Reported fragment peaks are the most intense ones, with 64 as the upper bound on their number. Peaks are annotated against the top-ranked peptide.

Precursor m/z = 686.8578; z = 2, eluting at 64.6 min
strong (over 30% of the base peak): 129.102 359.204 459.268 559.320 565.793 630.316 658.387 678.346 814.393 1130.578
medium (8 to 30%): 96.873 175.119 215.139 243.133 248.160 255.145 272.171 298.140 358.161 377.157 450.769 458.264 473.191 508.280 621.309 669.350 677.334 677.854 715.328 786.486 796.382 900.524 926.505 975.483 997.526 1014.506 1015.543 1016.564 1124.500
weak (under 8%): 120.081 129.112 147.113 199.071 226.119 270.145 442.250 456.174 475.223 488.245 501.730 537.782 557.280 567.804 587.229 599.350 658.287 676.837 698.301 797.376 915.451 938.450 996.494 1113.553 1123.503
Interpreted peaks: 175.119: y1 | 272.171: y2 | 359.204: y3 | 559.320: y5 | 658.387: y6 | 786.486: y7 | 900.524: y8 | 450.769: y8^2 | 1015.543: y9 | 508.280: y9^2 | 1130.578: y10 | 565.793: y10^2 | 630.316: y11^2 | 243.133: b2 | 358.161: b3 | 473.191: b4 | 587.229: b5 | 715.328: b6 | 814.393: b7 | 915.451: b8 | 1014.506: b9 | 255.145: y2-17 | 442.250: y8-17^2 | 1113.553: y10-17 | 557.280: y10-17^2 | 621.309: y11-18^2 | 698.301: b6-17 | 796.382: b7-18 | 797.376: b7-17 | 996.494: b9-18 | 215.139: a2 | 677.854: precursor-18^2 | 678.346: precursor-17^2 | 129.112: immonium R
Assignment: LEDDNKVTVSPR
Conf.: 99%
Not ruled out: none close
Mods: none
Calculated mass: 1371.6994 Da
Intensity explained: 70%
Backbone bonds with an ion: 11 of 11
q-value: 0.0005
Specificity: one end was not made by the enzyme
Residues the ladder does not order: none

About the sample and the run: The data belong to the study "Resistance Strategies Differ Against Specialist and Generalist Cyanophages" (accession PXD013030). Experimental condition: organism: Synechococcus; treatment: cyanophage infection. Proteins were subjected to digestion with trypsin. Mass spectrometer Q Exactive, fragmentation HCD.